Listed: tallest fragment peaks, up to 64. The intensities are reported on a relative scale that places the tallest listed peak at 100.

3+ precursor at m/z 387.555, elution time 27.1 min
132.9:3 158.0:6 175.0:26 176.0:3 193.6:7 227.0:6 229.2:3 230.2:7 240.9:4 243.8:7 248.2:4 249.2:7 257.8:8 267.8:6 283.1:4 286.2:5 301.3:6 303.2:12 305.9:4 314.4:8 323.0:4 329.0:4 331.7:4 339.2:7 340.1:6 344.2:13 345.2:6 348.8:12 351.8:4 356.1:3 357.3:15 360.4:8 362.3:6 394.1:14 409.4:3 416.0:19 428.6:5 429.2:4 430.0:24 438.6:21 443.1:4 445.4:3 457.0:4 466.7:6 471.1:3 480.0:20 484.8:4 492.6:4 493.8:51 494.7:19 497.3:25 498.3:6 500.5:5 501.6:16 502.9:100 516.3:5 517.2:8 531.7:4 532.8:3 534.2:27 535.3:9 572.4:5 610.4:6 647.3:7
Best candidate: [+229.1629]-RQLC[+57.0215]AQR, probability 95%
Mods: a TMT 6/10/11-plex tag on the N-terminus and carbamidomethylation on C4
Molecular formula: C44[13C]4H86N17[15N]O13S
Calculated mass: 1159.6447 Da
Backbone bonds with an ion: 5 of 6
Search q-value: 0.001
Measured neutral mass: 1159.643 Da
Residues the ladder does not order: R1-Q2
Fragment annotation: y1 (175.0); y2 (303.2); y4 (534.2); y5 (647.3); b4^2 (394.1); b5^2 (430.0); b6^2 (493.8); b2-17 (497.3); b2-17 isotope (498.3); y4 isotope (535.3)

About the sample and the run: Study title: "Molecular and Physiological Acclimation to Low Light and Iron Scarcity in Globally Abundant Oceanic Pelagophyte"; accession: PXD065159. The sample originates from Pelagomonas calceolata. Sample conditions: strain: CCMP1756; material: cells; medium: Aquil synthetic seawater; mixed conditions: iron replete, deplete and resupply at high and low light, day and night, plus pooled reference; fraction: 10. The protease here was trypsin. Instrument: LTQ Orbitrap Velos, CID. Low-resolution MS/MS; allow 0.5 m/z on fragment masses.